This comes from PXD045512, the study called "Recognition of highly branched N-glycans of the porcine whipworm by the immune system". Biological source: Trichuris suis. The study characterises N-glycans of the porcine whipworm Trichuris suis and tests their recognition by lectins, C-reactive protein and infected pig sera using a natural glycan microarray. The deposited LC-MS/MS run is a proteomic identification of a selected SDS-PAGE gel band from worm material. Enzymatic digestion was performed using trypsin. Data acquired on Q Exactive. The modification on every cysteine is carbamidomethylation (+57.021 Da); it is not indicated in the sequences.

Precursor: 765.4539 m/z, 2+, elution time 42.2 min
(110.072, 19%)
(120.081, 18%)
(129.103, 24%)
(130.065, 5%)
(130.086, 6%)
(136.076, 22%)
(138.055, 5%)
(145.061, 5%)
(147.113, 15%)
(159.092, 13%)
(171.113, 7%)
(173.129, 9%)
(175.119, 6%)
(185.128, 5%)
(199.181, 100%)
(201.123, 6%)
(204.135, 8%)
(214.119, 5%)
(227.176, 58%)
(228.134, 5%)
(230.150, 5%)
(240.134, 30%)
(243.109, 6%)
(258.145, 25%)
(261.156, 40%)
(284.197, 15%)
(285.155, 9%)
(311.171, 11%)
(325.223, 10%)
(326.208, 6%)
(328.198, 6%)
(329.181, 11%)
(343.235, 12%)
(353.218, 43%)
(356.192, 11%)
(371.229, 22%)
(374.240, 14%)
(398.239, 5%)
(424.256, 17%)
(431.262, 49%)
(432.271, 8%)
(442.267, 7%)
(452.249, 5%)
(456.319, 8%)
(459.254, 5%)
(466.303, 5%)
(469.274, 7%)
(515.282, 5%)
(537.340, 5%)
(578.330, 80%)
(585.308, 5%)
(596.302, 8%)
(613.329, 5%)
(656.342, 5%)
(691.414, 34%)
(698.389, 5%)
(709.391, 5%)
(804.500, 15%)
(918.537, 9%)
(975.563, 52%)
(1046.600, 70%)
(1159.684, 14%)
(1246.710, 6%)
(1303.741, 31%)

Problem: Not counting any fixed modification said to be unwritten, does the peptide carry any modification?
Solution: No, there is none to report.

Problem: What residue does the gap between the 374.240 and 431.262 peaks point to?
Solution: That is a gap of 57.022, so it matches glycine (G) (residue mass 57.021).

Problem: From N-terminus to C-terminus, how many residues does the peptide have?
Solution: 16 residues long.

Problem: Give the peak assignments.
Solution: 147.113 (y1); 204.135 (y2); 261.156 (y3); 374.240 (y4); 431.262 (y5); 578.330 (y6); 691.414 (y7); 804.500 (y8); 918.537 (y9); 975.563 (y10); 1046.600 (y11); 1159.684 (y12); 1246.710 (y13); 1303.741 (y14); 227.176 (b2); 284.197 (b3); 371.229 (b4); 129.103 (y1-H2O); 130.086 (y1-NH3); 353.218 (b4-H2O); 466.303 (b5-H2O); 537.340 (b6-H2O); 709.391 (b8-NH3); 199.181 (a2); 343.235 (a4); 145.061 (internal-GS); 171.113 (internal-LG); 173.129 (internal-SI-CO); 185.128 (internal-IA); 201.123 (internal-SI); 228.134 (internal-NL); 240.134 (internal-LGS-H2O); 243.109 (internal-AGN); 258.145 (internal-LGS); 285.155 (internal-GNL); 329.181 (internal-GSIA); 356.192 (internal-IAGN); 398.239 (internal-GNLI); 120.081 (F immonium)

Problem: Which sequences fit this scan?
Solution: ILGSIAGNLIFGLGGK
P(correct): 0.99